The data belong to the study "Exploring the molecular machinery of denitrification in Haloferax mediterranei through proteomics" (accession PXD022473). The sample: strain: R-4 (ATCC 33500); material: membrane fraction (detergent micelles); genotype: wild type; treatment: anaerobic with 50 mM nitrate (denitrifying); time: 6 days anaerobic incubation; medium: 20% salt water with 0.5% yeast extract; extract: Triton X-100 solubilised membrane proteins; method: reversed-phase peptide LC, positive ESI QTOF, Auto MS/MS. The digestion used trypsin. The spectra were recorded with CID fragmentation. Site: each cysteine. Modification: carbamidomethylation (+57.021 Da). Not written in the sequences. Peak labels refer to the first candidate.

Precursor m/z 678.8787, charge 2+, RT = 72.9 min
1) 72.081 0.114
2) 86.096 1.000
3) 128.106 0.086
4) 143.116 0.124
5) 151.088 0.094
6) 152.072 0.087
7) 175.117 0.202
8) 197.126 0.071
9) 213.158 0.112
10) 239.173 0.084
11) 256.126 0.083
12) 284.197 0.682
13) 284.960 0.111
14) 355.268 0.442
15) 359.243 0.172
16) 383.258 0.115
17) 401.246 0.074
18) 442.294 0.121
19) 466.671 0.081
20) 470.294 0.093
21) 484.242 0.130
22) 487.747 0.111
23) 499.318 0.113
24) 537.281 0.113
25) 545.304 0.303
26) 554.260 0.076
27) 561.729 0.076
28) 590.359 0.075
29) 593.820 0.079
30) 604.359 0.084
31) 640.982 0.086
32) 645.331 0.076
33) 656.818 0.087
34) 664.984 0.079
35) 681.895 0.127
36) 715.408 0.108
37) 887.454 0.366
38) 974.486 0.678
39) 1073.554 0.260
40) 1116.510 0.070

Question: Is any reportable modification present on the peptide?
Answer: None to report.

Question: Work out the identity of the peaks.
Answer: 175.117 -> y1, 359.243 -> y3, 545.304 -> y5, 715.408 -> y7, 887.454 -> y9, 974.486 -> y10, 487.747 -> y10^2, 1073.554 -> y11, 537.281 -> y11^2, 593.820 -> y12^2, 284.197 -> b3, 383.258 -> b4, 470.294 -> b5, 143.116 -> a2, 355.268 -> a4, 213.158 -> internal LV, 72.081 -> V immonium, 86.096 -> L/I immonium

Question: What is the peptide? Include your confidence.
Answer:
1. LGLVSGDGLGEALR (0.99)